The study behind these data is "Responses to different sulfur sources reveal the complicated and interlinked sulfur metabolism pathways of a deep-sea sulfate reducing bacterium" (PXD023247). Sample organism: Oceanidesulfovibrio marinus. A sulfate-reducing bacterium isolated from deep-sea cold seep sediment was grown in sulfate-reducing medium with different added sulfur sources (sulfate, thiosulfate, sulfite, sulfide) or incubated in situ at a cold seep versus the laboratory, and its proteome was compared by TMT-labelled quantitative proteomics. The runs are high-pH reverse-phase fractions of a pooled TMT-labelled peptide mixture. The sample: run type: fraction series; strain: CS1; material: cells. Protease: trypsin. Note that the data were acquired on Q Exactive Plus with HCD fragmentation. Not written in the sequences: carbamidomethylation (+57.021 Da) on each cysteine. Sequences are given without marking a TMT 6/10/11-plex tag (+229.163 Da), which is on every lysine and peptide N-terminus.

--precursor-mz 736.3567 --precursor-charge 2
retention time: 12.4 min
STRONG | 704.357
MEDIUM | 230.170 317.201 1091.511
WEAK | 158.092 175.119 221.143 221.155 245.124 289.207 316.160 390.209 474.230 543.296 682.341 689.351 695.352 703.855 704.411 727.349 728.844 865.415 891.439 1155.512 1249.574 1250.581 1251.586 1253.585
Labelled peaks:
mz,ion
704.357,p-CH4SO^2+
317.201,b1
230.170,intact tag
1091.511,y10-CH4SO
175.119,y1
289.207,a1
727.349,p-H2O^2+
1155.512,y10
543.296,b3
245.124,y2-NH3
865.415,y8-CH4SO
158.092,y1-NH3
316.160,y3-NH3
891.439,b6
What it could be: {"SPEQGYTM(ox)ASR": "90%"}
Modifications: oxidation on M8
Chemical formula: C58[13C]4H99N16[15N]O22S
Matched intensity: 85%
Bonds covered: 4 of 10
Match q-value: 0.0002
Observed mass: 1470.699 Da
Residues the ladder does not order: P2-E3, Q4-Y6, T7-S10